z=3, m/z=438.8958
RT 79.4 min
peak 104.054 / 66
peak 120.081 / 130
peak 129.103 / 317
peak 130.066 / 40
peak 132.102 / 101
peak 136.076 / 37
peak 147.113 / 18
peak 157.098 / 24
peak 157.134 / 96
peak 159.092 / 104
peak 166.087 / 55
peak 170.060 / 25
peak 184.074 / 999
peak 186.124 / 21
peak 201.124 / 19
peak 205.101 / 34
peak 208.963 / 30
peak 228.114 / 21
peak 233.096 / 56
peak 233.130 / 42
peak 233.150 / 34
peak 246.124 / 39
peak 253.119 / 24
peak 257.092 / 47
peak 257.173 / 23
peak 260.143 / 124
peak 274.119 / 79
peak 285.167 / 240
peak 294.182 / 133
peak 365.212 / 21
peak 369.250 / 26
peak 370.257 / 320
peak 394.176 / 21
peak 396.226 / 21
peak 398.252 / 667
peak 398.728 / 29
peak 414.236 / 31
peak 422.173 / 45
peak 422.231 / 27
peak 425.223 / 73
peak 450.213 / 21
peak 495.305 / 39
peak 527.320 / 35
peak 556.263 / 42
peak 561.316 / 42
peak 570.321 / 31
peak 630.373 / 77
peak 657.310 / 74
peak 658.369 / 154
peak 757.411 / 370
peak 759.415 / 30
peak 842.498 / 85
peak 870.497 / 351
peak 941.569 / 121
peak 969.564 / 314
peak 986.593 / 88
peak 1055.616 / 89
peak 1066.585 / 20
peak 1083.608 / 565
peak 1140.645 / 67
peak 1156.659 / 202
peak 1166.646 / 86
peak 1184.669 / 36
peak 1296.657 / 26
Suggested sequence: RQIPYTMMKF
ID confidence: high
Modified residues: none | Molecular formula: C60H95N15O14S2 | Theoretical neutral mass: 1313.6624 Da | Precursor mass error: +2.4 ppm | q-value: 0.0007
Annotation: {"104.054": "imm M", "120.081": "imm F", "136.076": "imm Y", "166.087": "y1", "257.173": "a2", "285.167": "b2", "294.182": "y2", "370.257": "a3", "398.252": "b3", "425.223": "y3", "450.213": "y7-18^2+", "495.305": "b4", "556.263": "y4", "630.373": "a5", "657.310": "y5", "658.369": "b5", "759.415": "b6"}

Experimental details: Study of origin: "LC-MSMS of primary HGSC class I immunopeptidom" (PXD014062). Source species: Homo sapiens. Survey of the MHC class I immunopeptidome of primary high-grade serous ovarian cancer tumors to find tumor-specific antigens, including those from non-exonic and aberrantly expressed sequences. Each tumor was analysed separately, with some tumors injected twice; there are no treatment or control groups. Tumor homogenized in CHAPS lysis buffer; MHC class I peptides immunoprecipitated with W6/32 antibody beads, dried; nano-LC C18 56-min gradient on Q Exactive HF, data-dependent top-20 MS/MS. Sample details: material: ovarian tumor tissue; clinical group: high-grade serous ovarian carcinoma; extract: MHC class I immunoprecipitated peptides (W6/32). No protease step here; the peptides were measured undigested. These spectra were measured on Q Exactive HF.